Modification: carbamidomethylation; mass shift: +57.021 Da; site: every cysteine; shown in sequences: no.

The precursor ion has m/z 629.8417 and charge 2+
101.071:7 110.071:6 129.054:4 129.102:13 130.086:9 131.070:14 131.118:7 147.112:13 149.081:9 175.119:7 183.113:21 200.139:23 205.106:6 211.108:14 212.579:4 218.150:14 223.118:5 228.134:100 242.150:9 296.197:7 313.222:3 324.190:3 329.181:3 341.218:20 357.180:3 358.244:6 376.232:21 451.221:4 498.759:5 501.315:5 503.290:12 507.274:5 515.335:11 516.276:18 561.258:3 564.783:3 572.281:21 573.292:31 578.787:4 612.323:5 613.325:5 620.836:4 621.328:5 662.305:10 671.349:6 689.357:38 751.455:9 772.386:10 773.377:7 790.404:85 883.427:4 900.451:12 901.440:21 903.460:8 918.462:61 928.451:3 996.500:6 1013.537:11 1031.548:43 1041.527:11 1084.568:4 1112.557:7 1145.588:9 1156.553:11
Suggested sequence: LNLQTGEREAK
Certainty: confident
Modifications: none
Chemical formula: C52H91N17O19
Backbone bonds with an ion: 8 of 10
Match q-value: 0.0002
Source protein: Nucleotide exchange factor SIL1 (SIL1, Q9H173)
Position in protein: 93-103
Residues the ladder does not order: G6-E7, R8-E9
Peak annotations: 147.112 (y1); 218.150 (y2); 503.290 (y4); 689.357 (y6); 790.404 (y7); 918.462 (y8); 1031.548 (y9); 516.276 (y9++); 1145.588 (y10); 228.134 (b2); 341.218 (b3); 1041.527 (b9); 129.102 (y1-H2O); 130.086 (y1-NH3); 329.181 (y3-H2O); 671.349 (y6-H2O); 772.386 (y7-H2O); 773.377 (y7-NH3); 900.451 (y8-H2O); 901.440 (y8-NH3); 451.221 (y8-NH3++); 1013.537 (y9-H2O); 507.274 (y9-H2O++); 564.783 (y10-NH3++); 211.108 (b2-NH3); 324.190 (b3-NH3); 200.139 (a2); 313.222 (a3); 620.836 (p-H2O++); 621.328 (p-NH3++); 242.150 (internal-LQ); 101.071 (immonium Q)

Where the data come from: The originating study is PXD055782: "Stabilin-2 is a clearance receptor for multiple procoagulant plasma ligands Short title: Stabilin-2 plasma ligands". The sample is from Homo sapiens. Conditions of this sample: material: cultured cells incubated with human plasma; treatment: human plasma and biotin (TurboID proximity labeling); extract: streptavidin pull-down of biotinylated proteins. Peptides were produced with trypsin as the protease. The mass spectrometer used was Q Exactive, with HCD as the fragmentation method.